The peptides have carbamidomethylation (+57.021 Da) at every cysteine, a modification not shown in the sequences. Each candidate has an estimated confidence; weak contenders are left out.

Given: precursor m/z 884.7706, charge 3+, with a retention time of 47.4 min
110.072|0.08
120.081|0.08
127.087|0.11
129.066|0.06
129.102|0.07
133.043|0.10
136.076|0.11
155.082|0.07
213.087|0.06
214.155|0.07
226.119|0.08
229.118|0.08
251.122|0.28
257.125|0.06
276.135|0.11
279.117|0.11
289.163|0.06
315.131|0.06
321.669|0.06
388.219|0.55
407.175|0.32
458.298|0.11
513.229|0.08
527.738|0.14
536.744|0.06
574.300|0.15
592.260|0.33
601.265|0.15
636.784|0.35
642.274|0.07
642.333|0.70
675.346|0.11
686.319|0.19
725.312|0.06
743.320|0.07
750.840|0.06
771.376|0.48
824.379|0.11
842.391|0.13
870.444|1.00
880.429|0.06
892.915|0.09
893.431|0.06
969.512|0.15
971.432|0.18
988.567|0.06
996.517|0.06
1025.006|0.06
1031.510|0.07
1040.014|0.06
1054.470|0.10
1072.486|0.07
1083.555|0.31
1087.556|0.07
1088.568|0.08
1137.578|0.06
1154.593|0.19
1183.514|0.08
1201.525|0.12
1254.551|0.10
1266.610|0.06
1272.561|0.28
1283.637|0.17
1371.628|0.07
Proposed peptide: MFQIAGSK[+162.0528]TQEQQQPLTWPSGK
Match confidence: very weak
Other candidates: none close
Neutral mass: 2651.290 Da
Peak annotations:
- y4, 388.22
- y5, 574.30
- y6, 675.35
- y17^2, 1031.51
- b2, 279.12
- b3, 407.18
- b17^2, 1040.01
- y1-H2O, 129.10
- y9-NH3, 996.52
- a2, 251.12
- immonium F, 120.08

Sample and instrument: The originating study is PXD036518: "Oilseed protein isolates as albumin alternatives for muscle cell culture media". The sample: organism: Brassica napus; material: rapeseed protein isolate; extract: alkaline extraction, acid precipitation, soluble at pH 7.2, ultrafiltration 3 kDa. Digestion enzyme: trypsin. Which instrument and fragmentation? Orbitrap Exploris 480 and HCD.